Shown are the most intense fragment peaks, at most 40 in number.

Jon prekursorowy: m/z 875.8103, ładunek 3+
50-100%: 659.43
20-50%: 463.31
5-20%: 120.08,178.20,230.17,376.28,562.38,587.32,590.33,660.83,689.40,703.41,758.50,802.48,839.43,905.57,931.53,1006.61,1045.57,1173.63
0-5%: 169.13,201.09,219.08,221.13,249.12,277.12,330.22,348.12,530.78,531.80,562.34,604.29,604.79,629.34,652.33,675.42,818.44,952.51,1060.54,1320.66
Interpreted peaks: [(376.28, "y1 +K(tmt)"), (463.31, "y2 +S"), (562.38, "y3 +V"), (659.43, "y4 +P"), (330.22, "y4++"), (758.50, "y5 +V"), (905.57, "y6 +F"), (1006.61, "y7 +T"), (590.33, "b5"), (703.41, "b6 +L"), (802.48, "b7 +V"), (931.53, "b8 +E"), (1045.57, "b9 +N"), (1173.63, "b10 +Q"), (587.32, "b10++"), (1320.66, "b11 +M(ox)"), (660.83, "b11++"), (652.33, "b11-NH3++"), (562.34, "a5"), (675.42, "a6"), (201.09, "internal AE"), (219.08, "internal M(ox)A"), (221.13, "internal TF-CO"), (249.12, "internal TF"), (348.12, "internal M(ox)AE"), (689.40, "internal PLEHLV"), (120.08, "Imm-F"), (230.17, "intact tag")]
Peptide call: LPLEHLVENQM(ox)AEVTFVPVSK(tmt)
Estimated probability: 99%
Chemical formula: C116[13C]4H194N27[15N]O35S
From protein: Selenocysteine lyase (Scly, Q9JLI6)
Location: 138-158
Organism: Mus musculus

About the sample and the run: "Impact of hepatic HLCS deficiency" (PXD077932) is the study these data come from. Material from Mus musculus was analysed. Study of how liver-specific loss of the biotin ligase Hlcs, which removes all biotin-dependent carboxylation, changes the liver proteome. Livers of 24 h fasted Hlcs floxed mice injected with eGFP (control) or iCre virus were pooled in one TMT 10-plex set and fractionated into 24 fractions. Recorded for this sample: run type: fraction series; material: liver; genotype: Hlcs floxed; time: 24 h fasted; tmt mix: eGFP-injected control and iCre-injected Hlcs liver knockout; fraction: 2. Proteins were digested with trypsin. Run on Orbitrap Fusion Lumos, fragmented with HCD.